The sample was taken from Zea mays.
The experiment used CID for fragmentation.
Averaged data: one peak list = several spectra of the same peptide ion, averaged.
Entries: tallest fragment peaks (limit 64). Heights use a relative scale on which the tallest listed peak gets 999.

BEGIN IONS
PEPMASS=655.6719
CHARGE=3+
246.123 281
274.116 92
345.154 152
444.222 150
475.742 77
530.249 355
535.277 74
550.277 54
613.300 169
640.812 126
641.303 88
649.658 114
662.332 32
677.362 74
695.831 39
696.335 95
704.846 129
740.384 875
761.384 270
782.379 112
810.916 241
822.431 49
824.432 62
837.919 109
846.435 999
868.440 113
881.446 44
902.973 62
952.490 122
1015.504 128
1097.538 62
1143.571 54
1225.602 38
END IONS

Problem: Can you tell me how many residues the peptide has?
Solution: A total of 16 residues.

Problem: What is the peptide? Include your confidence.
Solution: C[Carbamidomethyl]IAVLQHQFQPLPEER - 99%

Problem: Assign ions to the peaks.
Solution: y4 = 530.249; y6 +PL = 740.384; y7 +Q = 868.440; y8 +F = 1015.504; y9 +Q = 1143.571; y10++ +H = 640.812; y11++ +Q = 704.846; y12++ +L = 761.384; y13++ +V = 810.916; y14++ +A = 846.435; y15++ +I = 902.973; b2 +C[Carbamidomethyl]I = 274.116; b3 +A = 345.154; b4 +V = 444.222; b8++ = 475.742; b9 +F = 1097.538; b10 +Q = 1225.602; b10++ = 613.300; y11-H2O++ = 695.831; y11-NH3++ = 696.335; y14-NH3++ = 837.919; a2 = 246.123; prec-H2O+++ = 649.658; y10++ isotope = 641.303

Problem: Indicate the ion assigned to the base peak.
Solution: The signal at m/z 846.435 is annotated y14++: the last 14 residues (AVLQHQFQPLPEER), charge 2+.

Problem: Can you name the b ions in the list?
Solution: b2, b3, b4, b8, b9 and b10.